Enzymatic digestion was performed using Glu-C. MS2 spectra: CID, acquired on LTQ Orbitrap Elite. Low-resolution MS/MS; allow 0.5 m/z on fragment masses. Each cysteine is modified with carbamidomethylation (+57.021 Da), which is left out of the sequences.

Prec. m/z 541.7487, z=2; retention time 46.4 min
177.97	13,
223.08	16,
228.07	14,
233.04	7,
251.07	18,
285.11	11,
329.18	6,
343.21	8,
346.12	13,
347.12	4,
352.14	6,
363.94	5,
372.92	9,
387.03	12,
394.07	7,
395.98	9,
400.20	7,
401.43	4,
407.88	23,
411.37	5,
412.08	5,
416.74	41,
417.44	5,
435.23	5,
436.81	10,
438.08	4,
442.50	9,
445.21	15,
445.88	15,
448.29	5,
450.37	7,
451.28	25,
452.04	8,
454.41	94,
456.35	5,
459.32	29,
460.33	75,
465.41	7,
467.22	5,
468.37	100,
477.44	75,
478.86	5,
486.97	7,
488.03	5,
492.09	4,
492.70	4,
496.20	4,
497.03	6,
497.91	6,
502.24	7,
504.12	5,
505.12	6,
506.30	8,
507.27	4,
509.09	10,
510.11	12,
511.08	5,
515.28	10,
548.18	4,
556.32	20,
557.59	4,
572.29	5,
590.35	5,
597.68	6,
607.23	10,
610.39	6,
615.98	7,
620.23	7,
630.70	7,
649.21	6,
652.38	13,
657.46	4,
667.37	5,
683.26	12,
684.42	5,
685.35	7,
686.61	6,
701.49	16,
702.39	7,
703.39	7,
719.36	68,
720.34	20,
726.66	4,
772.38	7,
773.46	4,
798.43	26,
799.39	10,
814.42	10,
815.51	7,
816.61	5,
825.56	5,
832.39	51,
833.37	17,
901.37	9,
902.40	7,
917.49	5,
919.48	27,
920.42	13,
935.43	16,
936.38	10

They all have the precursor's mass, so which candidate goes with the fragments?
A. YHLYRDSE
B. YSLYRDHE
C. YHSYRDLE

B, that is, YSLYRDHE.

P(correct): 99%
Marked peaks: 285.11 -> y2; 400.20 -> y3; 556.32 -> y4; 719.36 -> y5; 832.39 -> y6; 416.74 -> y6^2+; 919.48 -> y7; 460.33 -> y7^2+; 251.07 -> b2; 683.26 -> b5; 798.43 -> b6; 935.43 -> b7; 468.37 -> b7^2+; 814.42 -> y6-H2O; 233.04 -> b2-H2O; 917.49 -> b7-H2O; 223.08 -> a2; 684.42 -> b5 isotope; 720.34 -> y5 isotope; 799.39 -> b6 isotope; 833.37 -> y6 isotope; 920.42 -> y7 isotope; 936.38 -> b7 isotope